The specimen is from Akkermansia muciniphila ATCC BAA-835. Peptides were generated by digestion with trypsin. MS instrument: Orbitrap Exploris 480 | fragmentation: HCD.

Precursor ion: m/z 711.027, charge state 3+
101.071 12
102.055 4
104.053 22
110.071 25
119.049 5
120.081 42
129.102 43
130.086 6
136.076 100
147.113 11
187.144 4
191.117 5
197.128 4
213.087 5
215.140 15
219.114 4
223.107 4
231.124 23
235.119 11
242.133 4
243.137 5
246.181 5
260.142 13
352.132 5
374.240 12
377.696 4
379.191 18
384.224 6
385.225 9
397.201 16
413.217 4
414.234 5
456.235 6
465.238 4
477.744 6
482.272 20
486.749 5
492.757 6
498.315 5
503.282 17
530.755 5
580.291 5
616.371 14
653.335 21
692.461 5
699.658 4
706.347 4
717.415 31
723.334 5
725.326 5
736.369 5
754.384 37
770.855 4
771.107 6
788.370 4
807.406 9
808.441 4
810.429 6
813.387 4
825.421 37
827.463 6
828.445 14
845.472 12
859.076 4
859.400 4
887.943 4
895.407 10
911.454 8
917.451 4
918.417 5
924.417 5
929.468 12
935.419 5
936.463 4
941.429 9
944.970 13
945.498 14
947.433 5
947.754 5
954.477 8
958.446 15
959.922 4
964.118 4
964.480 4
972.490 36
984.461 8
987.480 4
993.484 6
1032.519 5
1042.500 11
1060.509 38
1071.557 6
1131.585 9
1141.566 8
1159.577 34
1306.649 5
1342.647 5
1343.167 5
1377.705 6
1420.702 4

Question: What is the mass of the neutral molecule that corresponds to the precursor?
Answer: Neutral mass: 2130.059 Da; formula: (m/z − 1.00728) × 3.

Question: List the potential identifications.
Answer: ELNSLRDTMVFATGNPHTK - firm, 99%

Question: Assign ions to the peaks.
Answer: 129.102 y1-H2O | 120.081 immonium F | 1060.509 b9 | 825.421 y8 | 754.384 y7 | 972.490 y9 | 1159.577 b10 | 110.071 immonium H | 104.053 immonium M | 653.335 y6 | 482.272 y4 | 215.140 a2 | 944.970 y17²⁺ | 929.468 b8 | 147.113 y1 | 1042.500 b9-H2O | 235.119 internal-PH | 1131.585 a10 | 807.406 y8-H2O | 954.477 y9-H2O | 911.454 b8-H2O | 1141.566 b10-H2O | 984.461 b18-NH3²⁺ | 1071.557 y10 | 477.744 y9-H2O²⁺ | 130.086 y1-NH3 | 456.235 b8-H2O²⁺ | 1306.649 b11 | 243.137 b2 | 1032.519 a9 | 530.755 b9²⁺ | 191.117 internal-FA-CO | 736.369 y7-H2O | 580.291 b10²⁺ | 486.749 y9²⁺ | 465.238 b8²⁺ | 413.217 y8²⁺ | 936.463 y17-NH3²⁺ | 887.943 y16²⁺ | 219.114 internal-FA | 102.055 a1 | 377.696 y7²⁺

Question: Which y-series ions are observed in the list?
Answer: y1, y4, y6, y7, y8, y9, y10, y16 and y17.

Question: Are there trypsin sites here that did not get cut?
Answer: 1 missed, following R6.

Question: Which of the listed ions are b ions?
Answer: b2, b8, b9, b10 and b11.

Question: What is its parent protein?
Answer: Type-4 uracil-DNA glycosylase (Amuc_1116, B2UR57), residues 119 to 137.